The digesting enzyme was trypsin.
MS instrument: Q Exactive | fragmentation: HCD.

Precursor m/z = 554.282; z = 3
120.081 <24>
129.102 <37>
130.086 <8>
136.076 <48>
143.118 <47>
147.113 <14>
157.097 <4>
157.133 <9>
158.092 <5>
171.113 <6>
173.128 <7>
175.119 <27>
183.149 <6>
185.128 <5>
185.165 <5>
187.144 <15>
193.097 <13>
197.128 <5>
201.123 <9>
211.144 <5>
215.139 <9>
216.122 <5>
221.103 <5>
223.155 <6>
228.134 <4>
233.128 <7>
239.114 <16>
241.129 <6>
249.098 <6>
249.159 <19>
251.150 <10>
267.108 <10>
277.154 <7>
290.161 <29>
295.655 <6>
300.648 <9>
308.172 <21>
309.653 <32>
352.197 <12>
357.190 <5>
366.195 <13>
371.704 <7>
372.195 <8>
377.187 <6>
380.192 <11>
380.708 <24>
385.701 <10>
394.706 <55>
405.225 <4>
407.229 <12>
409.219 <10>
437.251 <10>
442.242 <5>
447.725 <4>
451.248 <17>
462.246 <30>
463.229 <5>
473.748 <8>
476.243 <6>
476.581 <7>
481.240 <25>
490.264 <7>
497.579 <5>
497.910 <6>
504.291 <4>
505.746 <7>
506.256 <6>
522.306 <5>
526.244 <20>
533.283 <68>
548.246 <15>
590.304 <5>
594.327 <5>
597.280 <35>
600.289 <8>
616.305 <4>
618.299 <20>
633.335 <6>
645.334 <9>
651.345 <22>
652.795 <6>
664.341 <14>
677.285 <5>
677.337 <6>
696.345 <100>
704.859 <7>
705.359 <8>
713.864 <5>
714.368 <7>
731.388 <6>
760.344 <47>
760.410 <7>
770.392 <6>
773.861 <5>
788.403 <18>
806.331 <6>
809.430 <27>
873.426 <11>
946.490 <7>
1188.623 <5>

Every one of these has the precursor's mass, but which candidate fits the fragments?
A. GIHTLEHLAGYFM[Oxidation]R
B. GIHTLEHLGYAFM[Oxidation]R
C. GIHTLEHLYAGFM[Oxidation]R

Option: C; peptide: GIHTLEHLYAGFM[Oxidation]R. Per candidate, the matched b and y ions number 13 for A, 13 for B and 15 for C.

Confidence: secure
Assigned peaks:
y6-64 696.345
y5-64 533.283
b7^2 394.706
imm Y 136.076
a2 143.118
y6 760.344
y5 597.280
y4-64 462.246
b3-18 290.161
y7-64 809.430
y1 175.119
internal-HTLE 481.240
imm F 120.081
b6 651.345
b3 308.172
y4 526.244
y10-17^2 618.299
b7 788.403
b8^2 451.248
internal-IHT 352.197
y7 873.426
internal-LEH 380.192
b4 409.219
b7-18^2 385.701
y11-64^2 645.334
y8-64^2 473.748
y8-64 946.490
a7 760.410
y8^2 505.746
y11^2 677.337
b6-18 633.335
b7-18 770.392
y12^3 isotope 497.910
b2 171.113
y1-17 158.092
b8-18^2 442.242
y12^3 497.579
b5 522.306
y10-64 1188.623
b5-18 504.291
y3-64 405.225